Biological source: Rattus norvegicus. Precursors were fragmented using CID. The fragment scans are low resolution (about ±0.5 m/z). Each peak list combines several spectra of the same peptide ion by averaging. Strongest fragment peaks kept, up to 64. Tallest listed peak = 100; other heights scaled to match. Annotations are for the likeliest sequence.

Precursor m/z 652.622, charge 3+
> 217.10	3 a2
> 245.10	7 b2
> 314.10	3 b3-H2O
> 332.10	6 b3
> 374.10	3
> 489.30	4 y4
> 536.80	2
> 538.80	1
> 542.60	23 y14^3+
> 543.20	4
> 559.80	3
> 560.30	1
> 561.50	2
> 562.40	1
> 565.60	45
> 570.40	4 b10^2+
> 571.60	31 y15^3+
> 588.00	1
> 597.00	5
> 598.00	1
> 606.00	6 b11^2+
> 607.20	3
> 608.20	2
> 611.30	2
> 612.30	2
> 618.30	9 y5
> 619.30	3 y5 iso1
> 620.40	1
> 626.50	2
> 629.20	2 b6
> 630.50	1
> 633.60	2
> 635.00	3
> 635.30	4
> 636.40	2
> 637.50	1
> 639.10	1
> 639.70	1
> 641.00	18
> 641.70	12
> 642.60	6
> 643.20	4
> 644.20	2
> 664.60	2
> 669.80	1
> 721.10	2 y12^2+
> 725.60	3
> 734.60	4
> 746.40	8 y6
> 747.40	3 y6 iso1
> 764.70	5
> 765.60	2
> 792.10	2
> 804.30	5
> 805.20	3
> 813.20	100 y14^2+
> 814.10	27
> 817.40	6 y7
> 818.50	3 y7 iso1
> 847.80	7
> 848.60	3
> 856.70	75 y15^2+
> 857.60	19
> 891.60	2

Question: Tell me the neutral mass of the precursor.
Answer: Multiplying (m/z − 1.00728) by 3 gives a neutral mass of 1954.844 Da.

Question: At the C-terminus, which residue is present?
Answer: R = arginine.

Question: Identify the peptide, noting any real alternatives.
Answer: DESPSINHQMAQEDAQR - 0.99

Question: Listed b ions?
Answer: b2, b3, b6, b10 and b11.

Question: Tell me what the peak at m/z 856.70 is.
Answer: That's y15^2+ at m/z 856.70, in other words the last 15 residues (SPSINHQMAQEDAQR), charge 2+.

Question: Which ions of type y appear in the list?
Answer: y4, y5, y6, y7, y12, y14 and y15.

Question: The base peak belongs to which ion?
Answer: mz=813.20; ion=y14^2+; description=the last 14 residues (PSINHQMAQEDAQR), charge 2+